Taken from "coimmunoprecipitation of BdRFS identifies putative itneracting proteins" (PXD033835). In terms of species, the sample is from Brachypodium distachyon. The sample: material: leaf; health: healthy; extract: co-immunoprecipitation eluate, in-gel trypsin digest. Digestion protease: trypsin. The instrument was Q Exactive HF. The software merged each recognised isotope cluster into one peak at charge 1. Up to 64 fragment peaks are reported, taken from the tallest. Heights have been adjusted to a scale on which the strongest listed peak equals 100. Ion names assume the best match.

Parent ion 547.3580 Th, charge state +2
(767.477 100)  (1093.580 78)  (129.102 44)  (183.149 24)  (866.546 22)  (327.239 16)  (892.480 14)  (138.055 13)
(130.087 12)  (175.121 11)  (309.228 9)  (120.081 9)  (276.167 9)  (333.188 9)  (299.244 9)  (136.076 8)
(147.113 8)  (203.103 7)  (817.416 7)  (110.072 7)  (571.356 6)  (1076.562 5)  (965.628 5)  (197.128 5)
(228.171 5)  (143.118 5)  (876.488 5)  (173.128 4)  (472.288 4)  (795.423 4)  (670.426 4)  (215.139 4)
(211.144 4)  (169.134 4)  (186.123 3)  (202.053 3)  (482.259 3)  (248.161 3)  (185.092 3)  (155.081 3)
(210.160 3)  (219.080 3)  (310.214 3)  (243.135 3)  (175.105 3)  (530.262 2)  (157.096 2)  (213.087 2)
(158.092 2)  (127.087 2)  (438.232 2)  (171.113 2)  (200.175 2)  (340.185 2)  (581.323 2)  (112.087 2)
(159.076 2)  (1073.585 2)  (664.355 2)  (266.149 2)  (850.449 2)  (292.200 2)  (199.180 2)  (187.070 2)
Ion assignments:
y1	175.121
y4	472.288
y5	571.356
y6	670.426
y7	767.477
y8	866.546
b2	228.171
b3	327.239
y1-NH3	158.092
b2-H2O	210.160
b2-NH3	211.144
b3-H2O	309.228
b3-NH3	310.214
a2	200.175
a3	299.244
imm R-NH3	112.087
Possible sequences:
#1 KVVPVVSPLR	almost certain, 99%
Calculated monoisotopic mass: 1092.7019 Da; Explained intensity: 37%; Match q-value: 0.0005; From protein: non-reducing end alpha-L-arabinofuranosidase (LOC100837928, I1INQ8); Residues: 618-627; Organism: Brachypodium distachyon; Precursor neutral mass: 1092.701 Da; Order not shown by the fragments: K1-V2, S7-L9